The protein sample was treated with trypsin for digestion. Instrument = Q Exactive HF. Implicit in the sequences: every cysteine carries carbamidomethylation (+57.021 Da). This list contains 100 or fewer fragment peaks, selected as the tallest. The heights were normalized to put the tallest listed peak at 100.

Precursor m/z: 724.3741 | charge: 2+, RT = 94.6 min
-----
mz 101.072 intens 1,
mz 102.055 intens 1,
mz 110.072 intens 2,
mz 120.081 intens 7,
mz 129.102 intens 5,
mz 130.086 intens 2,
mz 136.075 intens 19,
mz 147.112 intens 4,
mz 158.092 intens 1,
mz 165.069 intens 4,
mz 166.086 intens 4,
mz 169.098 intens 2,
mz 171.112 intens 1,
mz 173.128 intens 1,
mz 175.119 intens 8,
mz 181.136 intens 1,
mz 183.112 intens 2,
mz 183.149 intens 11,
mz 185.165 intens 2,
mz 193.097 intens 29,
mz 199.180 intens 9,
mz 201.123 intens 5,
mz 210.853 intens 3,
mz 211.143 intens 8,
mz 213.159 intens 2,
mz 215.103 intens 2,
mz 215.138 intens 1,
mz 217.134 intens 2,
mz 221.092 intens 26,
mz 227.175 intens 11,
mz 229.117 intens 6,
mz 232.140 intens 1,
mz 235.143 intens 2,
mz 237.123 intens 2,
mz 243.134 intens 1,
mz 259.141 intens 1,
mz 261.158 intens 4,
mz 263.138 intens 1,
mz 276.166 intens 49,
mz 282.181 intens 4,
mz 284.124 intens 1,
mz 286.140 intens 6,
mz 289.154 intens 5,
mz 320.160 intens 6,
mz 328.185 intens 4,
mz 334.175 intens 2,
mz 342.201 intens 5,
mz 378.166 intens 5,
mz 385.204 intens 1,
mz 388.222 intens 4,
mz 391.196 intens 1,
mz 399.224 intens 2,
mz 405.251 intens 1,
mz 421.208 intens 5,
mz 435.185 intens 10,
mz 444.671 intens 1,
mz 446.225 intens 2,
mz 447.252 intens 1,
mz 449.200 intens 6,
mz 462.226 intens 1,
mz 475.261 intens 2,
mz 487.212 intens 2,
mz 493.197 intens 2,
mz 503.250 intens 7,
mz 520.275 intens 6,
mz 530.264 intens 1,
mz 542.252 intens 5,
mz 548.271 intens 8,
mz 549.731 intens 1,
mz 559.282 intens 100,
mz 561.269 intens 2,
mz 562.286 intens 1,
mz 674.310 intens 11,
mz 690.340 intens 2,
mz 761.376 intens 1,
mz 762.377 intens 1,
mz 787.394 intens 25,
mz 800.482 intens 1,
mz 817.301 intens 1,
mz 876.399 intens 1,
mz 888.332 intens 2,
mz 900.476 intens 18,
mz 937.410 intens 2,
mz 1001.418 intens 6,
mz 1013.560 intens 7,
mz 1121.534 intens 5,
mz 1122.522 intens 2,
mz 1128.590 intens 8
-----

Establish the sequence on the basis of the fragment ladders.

The precursor appears at m/z 724.3741 with charge 2+; its neutral mass is 1446.734 Da.

In the y series, reading runs from the C-terminus and begins at water plus a proton (19.018):
y1 175.119: +156.101 = R
y2 276.166: +101.047 = T
y3 391.196: +115.030 = D
y4 462.226: +71.030 = A
y5 559.282: +97.056 = P
y6 674.310: +115.028 = D
y7 787.394: +113.084 = L/I
y8 900.476: +113.082 = L/I
y9 1013.560: +113.084 = L/I
y10 1128.590: +115.030 = D
From the last y ion up to MH+: 319.15 = perhaps R + Y (order unknown)

b series, read from the N-terminus, beginning at a proton (1.007):
b2 221.092: +220.085 = perhaps G + Y (order unknown)
b3 320.160: +99.068 = V
b4 435.185: +115.025 = D
b5 548.271: +113.086 = L/I

So far the sequence reads <gap 220.085>VDLLLDPADTR, with masses in place of the unread parts. L stands for leucine or isoleucine, which have the same mass.

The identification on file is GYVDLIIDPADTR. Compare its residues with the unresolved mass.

Gap 220.085 -> GY (220.085)
The peptide's calculated mass is 1446.735 Da.

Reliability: 99%
Labelled peaks: 175.119: y(1), 276.166: y(2), 391.196: y(3), 462.226: y(4), 559.282: y(5), 674.310: y(6), 787.394: y(7), 900.476: y(8), 1013.560: y(9), 1128.590: y(10), 221.092: b(2), 320.160: b(3), 435.185: b(4), 548.271: b(5), 158.092: y(1)-NH3, 259.141: y(2)-NH3, 542.252: y(5)-NH3, 530.264: b(5)-H2O, 193.097: a(2), 520.275: a(5), 169.098: int. PA, 199.180: int. LI-CO, 201.123: int. DL-CO, 215.103: int. VD, 227.175: int. LI, 229.117: int. DL, 235.143: int. YV-CO, 263.138: int. YV, 284.124: int. DPA, 328.185: int. VDL, 342.201: int. DLI, 378.166: int. YVD, 136.075: immonium Y